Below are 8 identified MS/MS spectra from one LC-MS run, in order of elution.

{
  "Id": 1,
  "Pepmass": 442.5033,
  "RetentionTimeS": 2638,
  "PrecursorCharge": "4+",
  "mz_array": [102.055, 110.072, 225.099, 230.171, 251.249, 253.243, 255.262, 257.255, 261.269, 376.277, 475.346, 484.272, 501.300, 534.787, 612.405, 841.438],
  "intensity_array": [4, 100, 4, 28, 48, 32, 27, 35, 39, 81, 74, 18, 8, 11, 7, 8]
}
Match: (tmt)-RDPNELNSHVK(tmt) - 99%
Annotated peaks:
- 102.055: imm E
- 110.072: imm H
- 225.099: int(SH)
- 230.171: whole tag
- 376.277: y1
- 475.346: y2
- 484.272: b2-NH3
- 501.300: b2
- 534.787: b7 2+
- 612.405: y3
- 841.438: b5

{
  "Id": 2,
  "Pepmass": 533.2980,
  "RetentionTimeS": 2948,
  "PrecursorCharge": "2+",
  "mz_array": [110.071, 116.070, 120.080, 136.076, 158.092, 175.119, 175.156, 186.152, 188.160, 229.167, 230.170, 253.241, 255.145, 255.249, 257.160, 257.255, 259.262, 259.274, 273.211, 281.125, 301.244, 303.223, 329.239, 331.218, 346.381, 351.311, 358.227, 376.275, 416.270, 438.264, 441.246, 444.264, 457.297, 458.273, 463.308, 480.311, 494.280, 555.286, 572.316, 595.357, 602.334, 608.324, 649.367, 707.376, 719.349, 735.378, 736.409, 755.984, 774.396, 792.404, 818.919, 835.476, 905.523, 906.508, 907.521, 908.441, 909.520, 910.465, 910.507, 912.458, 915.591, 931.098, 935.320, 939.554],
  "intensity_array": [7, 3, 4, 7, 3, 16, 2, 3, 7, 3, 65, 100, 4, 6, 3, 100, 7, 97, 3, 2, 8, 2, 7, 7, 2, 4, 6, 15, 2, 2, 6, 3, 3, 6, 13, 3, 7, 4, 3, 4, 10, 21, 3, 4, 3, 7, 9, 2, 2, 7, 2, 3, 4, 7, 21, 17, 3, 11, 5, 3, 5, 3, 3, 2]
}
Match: (tmt)-TYNPSVR - 90%
Annotated peaks:
- 136.076: imm Y
- 158.092: y1-NH3
- 175.119: y1
- 230.170: whole tag
- 257.160: y2-NH3
- 303.223: a1
- 331.218: b1
- 441.246: y4-NH3
- 458.273: y4
- 494.280: b2
- 555.286: y5-NH3
- 572.316: y5
- 608.324: b3
- 735.378: y6
- 774.396: b5-H2O
- 792.404: b5

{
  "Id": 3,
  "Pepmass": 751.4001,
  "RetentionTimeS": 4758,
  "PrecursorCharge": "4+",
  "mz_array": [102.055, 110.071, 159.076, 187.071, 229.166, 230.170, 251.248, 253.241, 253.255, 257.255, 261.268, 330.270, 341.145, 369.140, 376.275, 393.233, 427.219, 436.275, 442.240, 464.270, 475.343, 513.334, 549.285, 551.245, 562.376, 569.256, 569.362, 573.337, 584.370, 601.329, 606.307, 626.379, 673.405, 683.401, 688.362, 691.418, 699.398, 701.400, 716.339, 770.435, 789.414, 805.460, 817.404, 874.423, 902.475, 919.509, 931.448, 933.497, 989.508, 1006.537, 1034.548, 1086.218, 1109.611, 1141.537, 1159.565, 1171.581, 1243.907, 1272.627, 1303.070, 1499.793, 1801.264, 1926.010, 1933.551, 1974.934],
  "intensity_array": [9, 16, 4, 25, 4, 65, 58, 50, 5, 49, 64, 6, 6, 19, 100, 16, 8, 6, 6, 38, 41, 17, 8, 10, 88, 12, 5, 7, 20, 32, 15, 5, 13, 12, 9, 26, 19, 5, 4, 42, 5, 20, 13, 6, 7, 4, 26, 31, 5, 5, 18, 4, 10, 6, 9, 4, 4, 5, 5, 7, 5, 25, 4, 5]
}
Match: (tmt)-YAHSEGGPNK(tmt)PTIDASNNESVK(tmt) - 99%
Annotated peaks:
- 102.055: imm E
- 110.071: imm H
- 159.076: int(AS)
- 187.071: int(EG)
- 230.170: whole tag
- 341.145: int(EGGP)
- 376.275: y1
- 393.233: b1
- 427.219: int(PTID)
- 436.275: a2
- 464.270: b2
- 475.343: y2
- 562.376: y3
- 569.362: int(PNK(tmt))
- 573.337: a3
- 601.329: b3
- 626.379: int(GPNK(tmt))
- 673.405: y4-H2O
- 688.362: b4
- 691.418: y4
- 789.414: a5
- 805.460: y5
- 817.404: b5
- 874.423: b6
- 902.475: y6-NH3
- 919.509: y6
- 931.448: b7
- 989.508: y7-NH3
- 1006.537: y7
- 1499.793: b10
- 1926.010: b14

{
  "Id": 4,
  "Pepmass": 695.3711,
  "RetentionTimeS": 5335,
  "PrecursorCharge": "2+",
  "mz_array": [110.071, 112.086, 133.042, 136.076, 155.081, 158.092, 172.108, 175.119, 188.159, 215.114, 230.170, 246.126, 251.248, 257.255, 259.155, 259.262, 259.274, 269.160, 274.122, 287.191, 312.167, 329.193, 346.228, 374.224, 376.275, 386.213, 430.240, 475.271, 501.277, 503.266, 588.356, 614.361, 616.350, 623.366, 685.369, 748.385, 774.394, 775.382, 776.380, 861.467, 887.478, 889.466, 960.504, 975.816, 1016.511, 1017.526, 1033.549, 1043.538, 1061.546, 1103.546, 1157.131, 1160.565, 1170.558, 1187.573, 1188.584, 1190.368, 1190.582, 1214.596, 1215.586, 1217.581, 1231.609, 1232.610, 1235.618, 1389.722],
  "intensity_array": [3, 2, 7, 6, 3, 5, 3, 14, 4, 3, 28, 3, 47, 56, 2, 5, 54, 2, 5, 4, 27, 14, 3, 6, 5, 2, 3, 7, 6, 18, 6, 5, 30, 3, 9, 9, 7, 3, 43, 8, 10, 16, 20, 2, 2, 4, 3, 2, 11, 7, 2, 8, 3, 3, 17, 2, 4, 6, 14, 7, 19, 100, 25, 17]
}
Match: (tmt)-GSEIC(cam)IATPGR - 99%
Annotated peaks:
- 112.086: imm R-NH3
- 133.042: imm C(cam)
- 158.092: y1-NH3
- 175.119: y1
- 215.114: y2-NH3
- 230.170: whole tag
- 287.191: b1
- 312.167: y3-NH3
- 329.193: y3
- 346.228: a2
- 374.224: b2
- 430.240: y4
- 475.271: a3
- 501.277: y5
- 503.266: b3
- 588.356: a4
- 614.361: y6
- 616.350: b4
- 748.385: a5
- 774.394: y7
- 776.380: b5
- 861.467: a6
- 887.478: y8
- 889.466: b6
- 960.504: b7
- 1016.511: y9
- 1033.549: a8
- 1043.538: b8-H2O
- 1061.546: b8
- 1103.546: y10

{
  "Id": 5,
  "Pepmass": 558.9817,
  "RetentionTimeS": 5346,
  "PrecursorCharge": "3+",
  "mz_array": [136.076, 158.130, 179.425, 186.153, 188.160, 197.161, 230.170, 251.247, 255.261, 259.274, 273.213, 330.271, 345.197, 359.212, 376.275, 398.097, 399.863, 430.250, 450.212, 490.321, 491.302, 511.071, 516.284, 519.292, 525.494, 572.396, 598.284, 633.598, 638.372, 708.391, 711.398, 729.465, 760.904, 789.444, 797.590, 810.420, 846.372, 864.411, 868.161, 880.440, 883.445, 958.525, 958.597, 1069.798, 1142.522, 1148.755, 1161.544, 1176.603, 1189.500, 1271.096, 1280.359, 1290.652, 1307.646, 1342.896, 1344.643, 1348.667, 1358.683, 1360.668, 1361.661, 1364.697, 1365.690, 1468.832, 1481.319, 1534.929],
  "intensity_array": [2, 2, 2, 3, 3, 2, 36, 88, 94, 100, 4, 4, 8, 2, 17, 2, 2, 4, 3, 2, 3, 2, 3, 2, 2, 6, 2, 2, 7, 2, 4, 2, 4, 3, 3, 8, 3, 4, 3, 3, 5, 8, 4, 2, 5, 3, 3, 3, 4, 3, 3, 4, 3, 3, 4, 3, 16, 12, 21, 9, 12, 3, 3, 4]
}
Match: (tmt)-DYK(tmt)GDFDK(tmt) - 90%
Annotated peaks:
- 136.076: imm Y
- 230.170: whole tag
- 345.197: b1
- 376.275: y1
- 491.302: y2
- 519.292: b5 2+
- 638.372: y3
- 810.420: y5

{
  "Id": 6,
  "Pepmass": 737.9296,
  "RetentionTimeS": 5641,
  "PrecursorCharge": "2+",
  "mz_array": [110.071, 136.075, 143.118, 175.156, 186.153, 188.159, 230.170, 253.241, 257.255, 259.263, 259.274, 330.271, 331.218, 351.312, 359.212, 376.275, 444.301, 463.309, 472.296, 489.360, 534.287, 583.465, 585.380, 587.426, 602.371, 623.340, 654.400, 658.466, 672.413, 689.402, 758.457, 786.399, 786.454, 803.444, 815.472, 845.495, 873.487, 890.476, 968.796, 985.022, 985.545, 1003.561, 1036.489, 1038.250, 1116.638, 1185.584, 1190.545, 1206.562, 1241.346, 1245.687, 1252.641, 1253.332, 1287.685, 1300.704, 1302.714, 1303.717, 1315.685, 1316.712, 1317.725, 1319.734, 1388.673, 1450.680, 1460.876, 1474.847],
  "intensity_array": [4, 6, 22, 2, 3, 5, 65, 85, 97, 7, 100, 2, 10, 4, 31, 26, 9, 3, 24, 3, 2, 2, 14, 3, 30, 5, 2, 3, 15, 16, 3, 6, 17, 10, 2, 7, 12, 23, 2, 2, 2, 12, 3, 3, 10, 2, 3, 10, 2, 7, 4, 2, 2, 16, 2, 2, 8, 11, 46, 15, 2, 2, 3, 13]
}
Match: (tmt)-ELLSNSPEK(tmt) - 99%
Annotated peaks:
- 230.170: whole tag
- 331.218: a1
- 359.212: b1
- 376.275: y1
- 444.301: a2
- 472.296: b2
- 585.380: b3
- 602.371: y3
- 654.400: b4-H2O
- 672.413: b4
- 689.402: y4
- 758.457: a5
- 786.454: b5
- 803.444: y5
- 845.495: a6
- 873.487: b6
- 890.476: y6
- 985.545: y7-H2O
- 1003.561: y7
- 1116.638: y8
- 1474.847: precursor

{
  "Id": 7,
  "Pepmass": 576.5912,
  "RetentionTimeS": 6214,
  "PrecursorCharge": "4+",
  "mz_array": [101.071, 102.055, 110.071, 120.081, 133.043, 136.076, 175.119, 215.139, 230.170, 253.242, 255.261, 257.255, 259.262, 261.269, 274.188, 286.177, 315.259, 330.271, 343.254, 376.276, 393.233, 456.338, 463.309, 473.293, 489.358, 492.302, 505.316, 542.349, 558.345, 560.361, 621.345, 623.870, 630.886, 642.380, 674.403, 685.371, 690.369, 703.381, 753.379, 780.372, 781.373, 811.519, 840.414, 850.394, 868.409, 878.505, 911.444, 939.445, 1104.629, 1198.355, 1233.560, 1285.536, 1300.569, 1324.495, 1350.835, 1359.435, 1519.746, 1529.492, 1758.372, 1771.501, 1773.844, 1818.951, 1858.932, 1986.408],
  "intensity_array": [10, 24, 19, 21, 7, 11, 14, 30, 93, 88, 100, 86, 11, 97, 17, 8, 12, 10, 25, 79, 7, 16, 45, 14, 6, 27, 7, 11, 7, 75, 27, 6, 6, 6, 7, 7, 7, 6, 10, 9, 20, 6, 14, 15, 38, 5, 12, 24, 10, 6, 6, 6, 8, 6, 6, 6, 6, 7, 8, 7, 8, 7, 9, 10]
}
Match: (tmt)-IITSEK(tmt)ELQENPSK(tmt) - 90%
Annotated peaks:
- 101.071: imm Q
- 102.055: imm E
- 230.170: whole tag
- 315.259: a1
- 343.254: b1
- 376.276: y1
- 456.338: b2
- 463.309: y2
- 542.349: y3-H2O
- 560.361: y3
- 674.403: y4
- 703.381: int(SEK(tmt)E)

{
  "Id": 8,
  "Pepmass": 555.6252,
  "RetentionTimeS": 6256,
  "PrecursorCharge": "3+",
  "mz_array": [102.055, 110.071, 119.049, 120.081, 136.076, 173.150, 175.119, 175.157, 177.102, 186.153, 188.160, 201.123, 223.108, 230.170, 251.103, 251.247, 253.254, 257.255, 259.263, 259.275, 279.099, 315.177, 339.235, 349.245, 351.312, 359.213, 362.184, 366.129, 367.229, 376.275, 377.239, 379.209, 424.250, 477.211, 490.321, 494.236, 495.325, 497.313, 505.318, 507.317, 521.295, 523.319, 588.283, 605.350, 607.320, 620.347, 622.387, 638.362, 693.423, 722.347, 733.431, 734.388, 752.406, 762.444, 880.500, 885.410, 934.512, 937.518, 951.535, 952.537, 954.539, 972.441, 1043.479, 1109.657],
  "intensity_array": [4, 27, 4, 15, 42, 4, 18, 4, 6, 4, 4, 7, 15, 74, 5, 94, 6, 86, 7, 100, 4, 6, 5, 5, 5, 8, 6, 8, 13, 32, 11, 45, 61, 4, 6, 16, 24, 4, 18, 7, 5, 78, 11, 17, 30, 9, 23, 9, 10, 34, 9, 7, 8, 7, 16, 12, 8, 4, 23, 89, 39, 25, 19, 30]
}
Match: (tmt)-HGVVASYDIDGFR - 99%
Annotated peaks:
- 110.071: imm H
- 120.081: imm F
- 136.076: imm Y
- 175.119: y1
- 230.170: whole tag
- 339.235: a1
- 362.184: y3-NH3
- 366.129: int(SYD)
- 367.229: b1
- 379.209: y3
- 424.250: b2
- 477.211: y4-NH3
- 494.236: y4
- 495.325: a3
- 523.319: b3
- 607.320: y5
- 622.387: b4
- 693.423: b5
- 722.347: y6
- 762.444: b6-H2O
- 885.410: y7
- 972.441: y8
- 1043.479: y9

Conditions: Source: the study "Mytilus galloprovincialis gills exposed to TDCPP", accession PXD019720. The sample was taken from Mytilus galloprovincialis. Recorded for this sample: run type: fraction series; material: gills; mixed conditions: control, solvent control (acetone) and TDCPP 10 µg/L at 7 and 28 days; extract: high pH reversed-phase peptide fraction; fraction: fraction 4. The peptides result from digestion with trypsin. Tandem mass spectra were obtained on LTQ Orbitrap Elite.